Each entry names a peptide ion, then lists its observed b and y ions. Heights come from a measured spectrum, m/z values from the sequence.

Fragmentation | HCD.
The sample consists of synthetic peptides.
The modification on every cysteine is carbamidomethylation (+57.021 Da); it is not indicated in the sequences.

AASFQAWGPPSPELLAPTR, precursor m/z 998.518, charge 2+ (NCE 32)
143.081 3 b2
175.119 4 y1
230.114 6 b3
276.167 1 y2
373.219 21 y3
377.182 3 b4
444.257 15 y4
505.241 8 b5
540.806 1 y10²⁺
557.341 5 y5
576.278 9 b6
589.332 17 y11²⁺
617.843 1 y12²⁺
670.425 8 y6
710.883 1 y13²⁺
762.357 5 b7
799.467 1 y7
819.378 10 b8
896.520 14 y8
916.431 1 b9
983.552 4 y9
1080.605 12 y10
1177.658 82 y11
1234.679 100 y12
1420.758 41 y13
1491.795 21 y14
1619.854 3 y15

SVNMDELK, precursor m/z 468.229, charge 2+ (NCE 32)
147.113 11 y1
187.108 31 b2
260.197 19 y2
301.151 5 b3
375.179 1 y6²⁺
389.239 9 y3
504.266 20 y4
635.307 19 y5
749.350 100 y6
848.418 2 y7

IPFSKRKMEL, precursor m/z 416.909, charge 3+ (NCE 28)
132.102 4 y1
211.144 1 b2
261.145 1 y2
446.258 4 y7²⁺
519.792 22 y8²⁺
559.313 6 b9²⁺
568.318 100 y9²⁺
676.381 1 y5
804.476 2 y6
891.508 10 y7
1038.576 5 y8

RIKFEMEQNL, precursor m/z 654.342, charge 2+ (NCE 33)
132.102 12 y1
246.145 26 y2
270.192 21 b2
398.287 28 b3
467.744 21 b7²⁺
531.774 29 b8²⁺
588.795 16 b9²⁺
674.398 65 b5
805.439 52 b6
934.482 100 b7
1062.540 50 b8

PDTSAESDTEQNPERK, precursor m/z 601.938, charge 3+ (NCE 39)
147.113 5 y1
213.087 68 b2
265.158 14 y4²⁺
303.214 28 y2
314.135 29 b3
322.180 2 y5²⁺
386.209 2 y6²⁺
401.167 6 b4
432.257 6 y3
472.204 13 b5
501.254 7 y8²⁺
529.309 100 y4
558.768 3 y9²⁺
601.246 17 b6
602.284 11 y10²⁺
643.352 59 y5
666.805 6 y11²⁺
688.278 6 b7
745.840 4 y13²⁺
771.411 47 y6
796.363 3 y14²⁺
803.305 16 b8
853.877 2 y15²⁺
900.453 22 y7
904.353 3 b9
1001.501 24 y8
1033.396 1 b10
1116.528 16 y9
1203.560 29 y10
1275.497 2 b12
1332.603 12 y11
1403.640 5 y12
1490.672 2 y13

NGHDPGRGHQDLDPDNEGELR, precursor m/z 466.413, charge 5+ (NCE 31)
175.119 44 y1
288.203 91 y2
309.131 20 b3
391.171 43 b11³⁺
417.246 23 y3
424.158 84 b4
428.866 3 b12³⁺
464.710 13 b9²⁺
465.220 7 y8²⁺
467.208 100 b13³⁺
474.267 100 y4
528.740 8 b10²⁺
537.901 9 b15³⁺
586.253 56 b11²⁺
603.310 20 y5
642.795 17 b12²⁺
700.309 84 b13²⁺
700.818 48 y12²⁺
717.353 11 y6
806.348 10 b15²⁺
928.413 3 b9

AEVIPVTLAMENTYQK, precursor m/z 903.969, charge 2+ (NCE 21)
147.113 3 y1
201.087 7 b2
275.171 2 y2
300.155 74 b3
413.239 54 b4
438.235 3 y3
510.292 3 b5
539.282 2 y4
609.361 6 b6
653.325 5 y5
697.853 72 y12²⁺
710.408 5 b7
754.395 17 y13²⁺
782.368 6 y6
803.929 2 y14²⁺
823.492 8 b8
894.529 6 b9
913.408 11 y7
984.445 18 y8
1025.570 3 b10
1097.530 7 y9
1154.613 2 b11
1198.577 10 y10
1268.656 1 b12
1297.646 3 y11
1369.703 1 b13
1394.698 100 y12
1507.782 2 y13

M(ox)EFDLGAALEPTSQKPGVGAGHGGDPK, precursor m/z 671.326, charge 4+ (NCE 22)
147.113 2 y1
244.166 100 y2
277.085 9 b2
305.651 1 y6²⁺
424.154 7 b3
473.235 1 y5
524.762 1 y12²⁺
530.606 21 y17³⁺
539.181 5 b4
573.620 4 y18³⁺
588.810 1 y13²⁺
611.315 3 y19³⁺
634.994 3 y20³⁺
652.265 7 b5
652.839 1 y14²⁺
658.673 2 y21³⁺
667.316 10 y7
677.680 11 y22³⁺
696.355 2 y15²⁺
715.375 3 y23³⁺
738.353 3 y8
746.879 2 y16²⁺
753.717 2 y24³⁺
780.323 5 b7
795.405 54 y17²⁺
802.740 6 y25³⁺
813.713 64 b25³⁺
845.754 1 y26³⁺
851.360 13 b8
859.926 7 y18²⁺
866.417 2 b16²⁺
894.443 8 y10
894.927 8 b17²⁺
916.469 2 y19²⁺
951.987 2 y20²⁺
964.444 4 b9
1008.491 3 b20²⁺
1016.016 1 y22²⁺
1048.517 1 y12
1093.487 4 b10

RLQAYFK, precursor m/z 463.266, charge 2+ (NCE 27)
147.113 44 y1
235.148 2 b4²⁺
270.192 1 b2
294.181 34 y2
316.679 3 b5²⁺
390.214 1 b6²⁺
398.251 6 b3
457.245 6 y3
469.288 38 b4
528.282 4 y4
632.352 100 b5
656.340 2 y5
769.424 3 y6
779.420 74 b6

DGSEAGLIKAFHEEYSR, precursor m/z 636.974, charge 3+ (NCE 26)
173.056 11 b2
175.119 2 y1
260.088 18 b3
262.151 1 y2
389.130 9 b4
410.683 11 y6²⁺
425.214 4 y3
460.167 8 b5
484.217 2 y7²⁺
517.189 2 b6
519.736 9 y8²⁺
545.282 4 b11²⁺
554.257 8 y4
583.783 23 y9²⁺
613.812 6 b12²⁺
630.273 5 b7
640.325 30 y10²⁺
678.333 2 b13²⁺
683.299 18 y5
696.867 14 y11²⁺
725.378 100 y12²⁺
742.854 2 b14²⁺
743.357 4 b8
760.896 90 y13²⁺
820.358 11 y6
825.418 37 y14²⁺
868.934 13 y15²⁺
897.444 2 y16²⁺
942.489 3 b10
967.427 6 y7
1038.464 11 y8
1089.557 4 b11
1166.559 4 y9